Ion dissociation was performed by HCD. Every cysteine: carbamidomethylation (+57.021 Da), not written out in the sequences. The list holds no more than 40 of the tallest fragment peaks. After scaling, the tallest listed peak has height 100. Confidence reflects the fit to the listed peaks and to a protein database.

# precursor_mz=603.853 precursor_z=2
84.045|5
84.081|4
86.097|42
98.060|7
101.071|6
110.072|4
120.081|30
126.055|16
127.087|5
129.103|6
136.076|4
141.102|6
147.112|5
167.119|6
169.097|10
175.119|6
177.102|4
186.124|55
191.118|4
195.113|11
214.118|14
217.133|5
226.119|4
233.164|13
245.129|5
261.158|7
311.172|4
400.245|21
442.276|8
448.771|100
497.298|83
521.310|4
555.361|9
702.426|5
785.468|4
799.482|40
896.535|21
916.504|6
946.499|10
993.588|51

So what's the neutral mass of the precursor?
In daltons, 1205.691, from (m/z − 1.00728) × 2.

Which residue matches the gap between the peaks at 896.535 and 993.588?
The difference is 97.053, which corresponds to proline (P), residue mass 97.053.

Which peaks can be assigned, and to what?
  86.10 immonium L/I
  120.08 immonium F
  167.12 internal-PP-CO
  175.12 y(1)
  186.12 a(2)
  195.11 internal-PP
  214.12 b(2)
  217.13 internal-PF-CO
  233.16 internal-FL-CO
  245.13 internal-PF
  261.16 internal-FL
  311.17 b(3)
  400.25 y(7)^2+
  442.28 y(4)
  448.77 y(8)^2+
  497.30 y(9)^2+
  555.36 y(5)
  702.43 y(6)
  799.48 y(7)
  896.54 y(8)
  993.59 y(9)

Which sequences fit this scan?
NVPPPFLGLPR, 99%

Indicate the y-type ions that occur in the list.
y1, y4, y5, y6, y7, y8 and y9.

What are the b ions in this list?
b2 and b3.

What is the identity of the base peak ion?
Ion: y(8)^2+. m/z: 448.771. Corresponds to the last 8 residues (PPFLGLPR), charge 2+.

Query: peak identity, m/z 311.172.
m/z 311.172, ion b(3), the first 3 residues (NVP), charge 1+.